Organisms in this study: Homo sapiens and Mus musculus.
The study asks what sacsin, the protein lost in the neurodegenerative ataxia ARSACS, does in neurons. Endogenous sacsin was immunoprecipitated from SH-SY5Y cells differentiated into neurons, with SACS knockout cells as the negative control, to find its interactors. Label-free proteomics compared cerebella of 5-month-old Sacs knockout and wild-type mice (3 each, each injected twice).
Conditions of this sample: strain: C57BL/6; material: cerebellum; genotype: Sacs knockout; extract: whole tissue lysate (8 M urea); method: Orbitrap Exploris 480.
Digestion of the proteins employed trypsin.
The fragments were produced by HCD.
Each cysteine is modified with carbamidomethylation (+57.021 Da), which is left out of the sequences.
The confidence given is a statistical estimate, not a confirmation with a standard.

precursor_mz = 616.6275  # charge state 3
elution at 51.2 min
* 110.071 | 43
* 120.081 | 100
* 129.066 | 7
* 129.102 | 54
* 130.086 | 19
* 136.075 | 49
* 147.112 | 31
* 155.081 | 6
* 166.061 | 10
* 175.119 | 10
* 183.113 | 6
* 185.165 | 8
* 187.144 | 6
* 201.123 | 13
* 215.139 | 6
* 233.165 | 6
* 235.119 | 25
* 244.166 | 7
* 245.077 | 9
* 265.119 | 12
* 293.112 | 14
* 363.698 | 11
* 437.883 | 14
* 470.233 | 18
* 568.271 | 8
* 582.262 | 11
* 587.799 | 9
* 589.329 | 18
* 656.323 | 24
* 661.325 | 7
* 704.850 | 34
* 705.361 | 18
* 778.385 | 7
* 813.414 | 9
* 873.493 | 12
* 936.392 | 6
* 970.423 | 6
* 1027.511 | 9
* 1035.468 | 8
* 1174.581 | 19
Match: T[+27.9949]YFPHFDVSHGSAQVK
Confidence in the match: moderate
Runners-up: [+27.9949]-TYFPHFDVSHGSAQVK [very low]
Precursor neutral mass: 1846.861 Da
Fragment annotation (top candidate): 110.071 imm(H), 120.081 imm(F), 129.102 y1-H2O, 130.086 y1-NH3, 136.075 imm(Y), 147.112 y1, 235.119 int. PH, 265.119 a2, 293.112 b2, 363.698 y7²⁺, 470.233 y13³⁺, 587.799 y11²⁺, 589.329 y6, 656.323 y12²⁺, 704.850 y13²⁺, 778.385 y14²⁺, 813.414 y8, 936.392 b7, 1027.511 y10, 1174.581 y11